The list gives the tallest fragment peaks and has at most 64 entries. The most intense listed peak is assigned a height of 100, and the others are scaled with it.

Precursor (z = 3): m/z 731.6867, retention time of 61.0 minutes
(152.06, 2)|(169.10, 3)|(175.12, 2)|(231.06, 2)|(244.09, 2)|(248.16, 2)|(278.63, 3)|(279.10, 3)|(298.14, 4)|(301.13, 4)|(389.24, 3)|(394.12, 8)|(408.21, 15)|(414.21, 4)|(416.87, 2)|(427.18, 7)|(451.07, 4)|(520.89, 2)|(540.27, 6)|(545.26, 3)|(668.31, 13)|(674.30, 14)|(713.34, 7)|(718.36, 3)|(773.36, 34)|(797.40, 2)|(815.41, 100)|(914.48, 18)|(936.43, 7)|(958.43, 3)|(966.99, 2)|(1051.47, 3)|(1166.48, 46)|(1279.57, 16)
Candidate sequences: {"YHIMEVYDDIVPAEELEK": "near certain, 99%"}
Calculated mass: 2192.0347 Da; Precursor error: +1.6 ppm; Share of listed intensity explained: 86%; Backbone bonds with an ion: 11 of 17; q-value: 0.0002; Protein's organism: Saccharomyces cerevisiae; Precursor neutral mass: 2192.038 Da; Order not fixed by the main ion series: Y1-H2, A13-E15, L16-K18
Peaks accounted for:
389.24	y3
718.36	y6
815.41	y7
408.21	y7^2
914.48	y8
301.13	b2
414.21	b3
545.26	b4
674.30	b5
773.36	b6
936.43	b7
1166.48	b9
1279.57	b10
797.40	y7-18
169.10	int PA
231.06	int DD
279.10	int YD
298.14	int PAE
394.12	int YDD
427.18	int PAEE
540.27	int PAEEL

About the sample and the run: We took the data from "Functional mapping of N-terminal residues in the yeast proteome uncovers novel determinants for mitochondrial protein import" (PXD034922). Source species: Saccharomyces cerevisiae. IgG affinity purification of protein A-tagged NAT subunits with ribosomes; overnight trypsin digestion; nanoLC C18 50 cm column, 98 min gradient; Q Exactive Plus, positive mode, Top20 data-dependent HCD. Recorded for this sample: strain: BY4741; material: cells; genotype: MAK3-protein A tagged; treatment: bait Mak3p (NatC); extract: IgG affinity purification of translating ribosomes (sel-TRAP). Proteolytic enzyme: trypsin. Fragmentation method: HCD.